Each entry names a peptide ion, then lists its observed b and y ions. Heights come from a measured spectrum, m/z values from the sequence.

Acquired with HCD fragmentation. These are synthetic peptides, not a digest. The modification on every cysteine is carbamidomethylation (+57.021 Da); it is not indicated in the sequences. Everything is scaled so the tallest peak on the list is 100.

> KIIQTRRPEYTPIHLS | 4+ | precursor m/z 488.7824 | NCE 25
110.071: 75 imm(H)
219.134: 50 y2
532.979: 25 b13^3+
570.981: 50 y14^3+
578.665: 100 b14^3+
608.676: 100 y15^3+
798.965: 75 b13^2+

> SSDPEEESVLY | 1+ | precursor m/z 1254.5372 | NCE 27
290.098: 3 b3
295.165: 7 y2
387.151: 5 b4
516.194: 16 b5
645.236: 41 b6
739.351: 4 y6
774.279: 97 b7
861.311: 77 b8
960.379: 100 b9
965.446: 21 y8
1073.463: 53 b10

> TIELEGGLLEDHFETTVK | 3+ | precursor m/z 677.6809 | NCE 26
147.113: 4 y1
215.139: 46 b2
246.181: 2 y2
344.182: 19 b3
347.229: 2 y3
448.277: 4 y4
457.266: 4 b4
553.262: 2 y9^2+
577.319: 2 y5
586.308: 2 b5
609.804: 7 y10^2+
666.346: 3 y11^2+
694.856: 8 y12^2+
723.367: 41 y13^2+
787.888: 37 y14^2+
844.430: 38 y15^2+
861.446: 4 y7
908.952: 100 y16^2+
965.494: 1 y17^2+
976.473: 5 y8
1105.516: 7 y9
1218.600: 6 y10
1445.727: 2 y13

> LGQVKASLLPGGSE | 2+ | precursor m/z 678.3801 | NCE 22
148.060: 2 y1
235.092: 4 y2
292.114: 2 y3
299.171: 3 b3
398.240: 2 b4
446.188: 100 y5
504.316: 1 b10^2+
559.272: 8 y6
561.338: 2 b12^2+
593.327: 1 y12^2+
597.372: 1 b6
604.854: 4 b13^2+
684.404: 2 b7
797.488: 6 b8
910.572: 63 b9
958.520: 2 y10
1057.589: 1 y11
1064.646: 1 b11
1121.668: 2 b12

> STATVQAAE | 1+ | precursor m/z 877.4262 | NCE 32
148.060: 42 y1
189.087: 33 b2
219.098: 31 y2
260.124: 28 b3
290.135: 11 y3
361.172: 100 b4
418.193: 50 y4
460.240: 25 b5
517.262: 11 y5
588.299: 17 b6
659.336: 36 b7

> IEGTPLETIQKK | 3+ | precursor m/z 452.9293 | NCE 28
147.113: 4 y1
243.134: 20 b2
275.208: 5 y2
309.203: 2 y5^2+
373.724: 1 y6^2+
401.203: 4 b4
403.266: 4 y3
430.266: 3 y7^2+
478.792: 100 y8^2+
498.256: 5 b5
516.350: 5 y4
529.316: 7 y9^2+
557.827: 45 y10^2+
617.398: 15 y5
622.348: 38 y11^2+
746.441: 19 y6
859.525: 7 y7
956.578: 22 y8

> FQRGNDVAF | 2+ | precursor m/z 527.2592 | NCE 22
166.086: 56 y1
237.123: 70 y2
276.134: 3 b2
336.192: 2 y3
359.667: 14 b6^2+
409.201: 32 b7^2+
432.235: 3 b3
444.720: 50 b8^2+
603.300: 3 b5
718.327: 22 b6
778.384: 5 y7
817.395: 100 b7
888.432: 75 b8
906.443: 2 y8

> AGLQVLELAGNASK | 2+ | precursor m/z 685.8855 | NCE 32
147.113: 5 y1
234.145: 11 y2
242.150: 45 b3
305.182: 8 y3
370.208: 32 b4
419.225: 8 y4
469.277: 21 b5
476.246: 35 y5
547.283: 39 y6
565.314: 3 y11^2+
582.361: 5 b6
660.367: 39 y7
711.404: 5 b7
789.410: 55 y8
824.488: 1 b8
902.494: 100 y9
1001.563: 52 y10
1129.621: 10 y11